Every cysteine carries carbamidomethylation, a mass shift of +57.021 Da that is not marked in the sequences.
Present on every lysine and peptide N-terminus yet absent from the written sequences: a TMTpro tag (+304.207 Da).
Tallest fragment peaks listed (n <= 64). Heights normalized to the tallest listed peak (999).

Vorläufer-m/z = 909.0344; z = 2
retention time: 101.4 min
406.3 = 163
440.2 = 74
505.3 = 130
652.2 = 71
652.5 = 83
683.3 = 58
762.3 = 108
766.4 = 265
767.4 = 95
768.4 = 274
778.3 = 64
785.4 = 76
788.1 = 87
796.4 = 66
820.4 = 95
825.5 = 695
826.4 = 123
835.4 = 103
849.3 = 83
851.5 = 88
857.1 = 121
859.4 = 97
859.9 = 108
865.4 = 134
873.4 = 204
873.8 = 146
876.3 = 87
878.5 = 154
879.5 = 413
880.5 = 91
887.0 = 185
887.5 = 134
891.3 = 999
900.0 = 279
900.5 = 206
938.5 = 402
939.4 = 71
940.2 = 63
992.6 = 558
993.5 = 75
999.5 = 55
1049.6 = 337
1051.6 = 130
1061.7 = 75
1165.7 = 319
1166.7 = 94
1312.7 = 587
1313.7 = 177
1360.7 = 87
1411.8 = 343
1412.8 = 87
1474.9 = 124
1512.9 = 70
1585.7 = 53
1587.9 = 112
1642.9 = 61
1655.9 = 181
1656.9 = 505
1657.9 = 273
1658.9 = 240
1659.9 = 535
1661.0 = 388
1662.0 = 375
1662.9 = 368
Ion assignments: 768.4 is y7+ | 825.5 is y8+ | 938.5 is y9+ | 1051.6 is y10+ | 1165.7 is y11+ | 1312.7 is y12+ | 1411.8 is y13+ | 406.3 is b1+ | 505.3 is b2+ | 652.5 is b3+ | 766.4 is b4+ | 879.5 is b5+ | 992.6 is b6+ | 1049.6 is b7+ | 1360.7 is b10+ | 1474.9 is b11+ | 1642.9 is b13+ | 440.2 is y4-NH3+ | 851.5 is a5+ | 900.0 is precursor-H2O++ | 767.4 is b4+ 13C | 826.4 is y8+ 13C | 880.5 is b5+ 13C | 939.4 is y9+ 13C | 993.5 is b6+ 13C | 1166.7 is y11+ 13C | 1313.7 is y12+ 13C | 1412.8 is y13+ 13C
Candidate peptides:
1. TVFNLLGPLTNPAR [99%]
Modifications: only the fixed ones
Chemical formula: C77[13C]7H138N20[15N]2O22
Mass error: +0.6 ppm
Share of listed intensity explained: 48%
Cleavages seen: 10 of 13
From protein: Anthranilate phosphoribosyltransferase (trpD, A0A291Q5S6)
Residues: 187-200

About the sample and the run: In terms of species, the sample is from Streptomyces formicae. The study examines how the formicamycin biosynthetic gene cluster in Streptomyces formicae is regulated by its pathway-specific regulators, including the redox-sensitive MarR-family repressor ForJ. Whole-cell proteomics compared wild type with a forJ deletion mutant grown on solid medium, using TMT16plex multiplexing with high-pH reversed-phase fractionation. Recorded for this sample: material: whole-cell biomass; medium: SFM agar; time: 5 days growth. Enzyme used for proteolysis: trypsin. The instrument in this experiment was Orbitrap Eclipse; ions were fragmented by CID. Expect fragment mass errors of up to 0.5 m/z.